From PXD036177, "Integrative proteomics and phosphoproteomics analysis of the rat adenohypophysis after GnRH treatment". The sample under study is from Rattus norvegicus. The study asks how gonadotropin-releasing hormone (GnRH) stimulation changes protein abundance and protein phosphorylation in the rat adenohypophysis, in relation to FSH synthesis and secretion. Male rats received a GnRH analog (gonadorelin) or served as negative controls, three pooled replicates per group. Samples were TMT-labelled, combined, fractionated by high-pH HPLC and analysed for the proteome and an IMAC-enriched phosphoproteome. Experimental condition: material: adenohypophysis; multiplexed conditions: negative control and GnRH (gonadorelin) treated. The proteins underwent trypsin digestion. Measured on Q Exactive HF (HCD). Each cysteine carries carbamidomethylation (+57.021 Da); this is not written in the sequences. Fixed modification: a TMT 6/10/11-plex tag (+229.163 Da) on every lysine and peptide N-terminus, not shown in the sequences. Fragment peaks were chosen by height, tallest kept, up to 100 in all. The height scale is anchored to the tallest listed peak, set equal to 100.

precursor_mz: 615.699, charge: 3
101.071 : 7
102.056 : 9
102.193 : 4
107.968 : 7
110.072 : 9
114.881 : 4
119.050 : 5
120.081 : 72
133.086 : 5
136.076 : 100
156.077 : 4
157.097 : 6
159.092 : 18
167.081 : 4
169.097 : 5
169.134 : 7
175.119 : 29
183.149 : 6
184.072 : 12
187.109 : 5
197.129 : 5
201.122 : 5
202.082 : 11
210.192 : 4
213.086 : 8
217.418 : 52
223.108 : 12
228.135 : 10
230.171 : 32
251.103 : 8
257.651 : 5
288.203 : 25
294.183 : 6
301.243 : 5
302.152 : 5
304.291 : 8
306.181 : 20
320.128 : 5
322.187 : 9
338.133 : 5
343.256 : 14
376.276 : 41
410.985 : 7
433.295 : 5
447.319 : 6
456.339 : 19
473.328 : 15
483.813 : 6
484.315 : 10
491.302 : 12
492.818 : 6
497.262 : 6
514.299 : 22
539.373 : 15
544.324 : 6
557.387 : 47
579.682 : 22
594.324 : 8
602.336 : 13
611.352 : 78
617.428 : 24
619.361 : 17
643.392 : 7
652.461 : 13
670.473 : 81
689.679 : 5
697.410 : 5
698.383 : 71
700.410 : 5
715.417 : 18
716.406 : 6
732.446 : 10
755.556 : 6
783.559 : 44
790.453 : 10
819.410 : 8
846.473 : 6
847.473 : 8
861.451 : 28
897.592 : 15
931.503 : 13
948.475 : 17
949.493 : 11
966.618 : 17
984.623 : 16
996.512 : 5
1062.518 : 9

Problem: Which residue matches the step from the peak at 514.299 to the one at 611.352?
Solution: Gap of 97.053 observed, consistent with residue mass 97.053 for proline (P).

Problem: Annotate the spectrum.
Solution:
immonium Y	136.08
b4	670.47
y5	611.35
y6	698.38
b3	557.39
b5	783.56
cleaved tag	230.17
y1	175.12
y7	861.45
y2	288.20
y4	514.30
y5^2	306.18
b2	456.34
y8	948.48
b7-H2O	966.62
b7	984.62
b6	897.59
b3-H2O	539.37
b1	343.26
b4-H2O	652.46
SY-CO internal	223.11
NS-H2O internal	184.07
NS internal	202.08
LN internal	228.14
y9	1062.52
immonium E	102.06
SY internal	251.10
y5-NH3	594.32
a5	755.56
y4-NH3	497.26
SYS internal	338.13
y4^2	257.65

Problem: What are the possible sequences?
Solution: LLTLLNSYSPPELR
Confidence: secure, 99%

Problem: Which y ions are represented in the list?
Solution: y1, y2, y4, y5, y6, y7, y8 and y9.

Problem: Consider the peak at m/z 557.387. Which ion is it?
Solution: Assignment for m/z 557.387: b3, i.e. the first 3 residues (LLT), charge 1+.

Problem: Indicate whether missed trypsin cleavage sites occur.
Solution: None.